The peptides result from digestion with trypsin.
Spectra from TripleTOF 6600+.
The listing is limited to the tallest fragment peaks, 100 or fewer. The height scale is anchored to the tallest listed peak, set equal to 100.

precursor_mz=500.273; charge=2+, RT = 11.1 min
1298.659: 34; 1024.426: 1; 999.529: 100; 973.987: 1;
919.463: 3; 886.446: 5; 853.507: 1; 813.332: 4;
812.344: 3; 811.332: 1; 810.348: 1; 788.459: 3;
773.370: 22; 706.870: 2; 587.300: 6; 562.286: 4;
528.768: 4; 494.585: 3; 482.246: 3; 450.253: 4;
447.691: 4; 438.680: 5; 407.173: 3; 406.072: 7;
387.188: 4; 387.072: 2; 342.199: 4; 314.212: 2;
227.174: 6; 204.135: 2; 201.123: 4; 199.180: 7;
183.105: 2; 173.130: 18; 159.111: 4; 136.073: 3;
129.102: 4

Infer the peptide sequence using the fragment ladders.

In neutral form, the 2+ precursor at m/z 500.273 has a mass of 998.531 Da.

Beginning at water plus a proton (19.018), read the y ions from the C-terminus:
y ion 450.253: +431.235 = an open gap
y ion 587.300: +137.047 = H
y ion 773.370: +186.070 = perhaps W, or A + D, or E + G (order unknown)
y ion 886.446: +113.076 = L/I
Final y -> MH+: 113.09 = L/I

b series (read from the N-terminus; start 1.007, a proton):
b2 227.174: +226.167 = a mass that would fit L/I + L/I
b3 342.199: +115.025 = D

Across the two ladders, b 342.199 to the complement of y 587.300: 71.05 = A

So far the sequence reads LLDAH(431.235 Da), with masses in place of the unread parts. L = Leu or Ile.

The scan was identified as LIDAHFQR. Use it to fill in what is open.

The gap of 431.235 is FQR, calculated 431.228.
Calculated mass 998.530 Da; observed 998.531 Da.

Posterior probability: 98%
Fragment annotation: 999.529: parent | 773.370: y6 | 199.180: a2 | 227.174: b2 | 587.300: y4 | 886.446: y7 | 450.253: y3 | 387.188: y6++ | 342.199: b3 | 314.212: a3